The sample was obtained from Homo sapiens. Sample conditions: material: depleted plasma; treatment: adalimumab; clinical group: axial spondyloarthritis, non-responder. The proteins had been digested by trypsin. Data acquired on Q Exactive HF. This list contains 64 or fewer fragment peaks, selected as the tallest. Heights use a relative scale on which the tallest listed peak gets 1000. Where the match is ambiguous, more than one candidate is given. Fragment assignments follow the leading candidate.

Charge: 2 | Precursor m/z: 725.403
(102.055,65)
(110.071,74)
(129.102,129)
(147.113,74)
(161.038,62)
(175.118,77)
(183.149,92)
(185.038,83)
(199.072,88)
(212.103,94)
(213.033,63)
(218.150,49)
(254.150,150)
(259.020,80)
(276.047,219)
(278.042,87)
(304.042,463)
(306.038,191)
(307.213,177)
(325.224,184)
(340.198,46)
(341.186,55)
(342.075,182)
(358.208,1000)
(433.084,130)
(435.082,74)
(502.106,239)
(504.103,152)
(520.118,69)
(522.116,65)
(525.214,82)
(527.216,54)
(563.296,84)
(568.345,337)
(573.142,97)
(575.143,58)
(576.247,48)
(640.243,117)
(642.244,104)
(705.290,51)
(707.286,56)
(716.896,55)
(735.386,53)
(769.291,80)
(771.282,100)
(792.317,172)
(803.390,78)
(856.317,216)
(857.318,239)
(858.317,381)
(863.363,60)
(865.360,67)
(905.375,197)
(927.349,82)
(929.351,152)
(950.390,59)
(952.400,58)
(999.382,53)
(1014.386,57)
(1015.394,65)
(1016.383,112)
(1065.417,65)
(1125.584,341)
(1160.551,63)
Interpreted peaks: 175.118 [y1 +R] | 735.386 [y6] | 1125.584 [y10] | 563.296 [y10 2+] | 325.224 [b3 +KPV] | 307.213 [b3-H2O] | 716.896 [prec-NH3 2+] | 110.071 [immonium H]
Suggested sequence: KPVPGHVTVSIC[+57.0215]R
Assignment confidence: 40%
Also possible: something else, probability 60%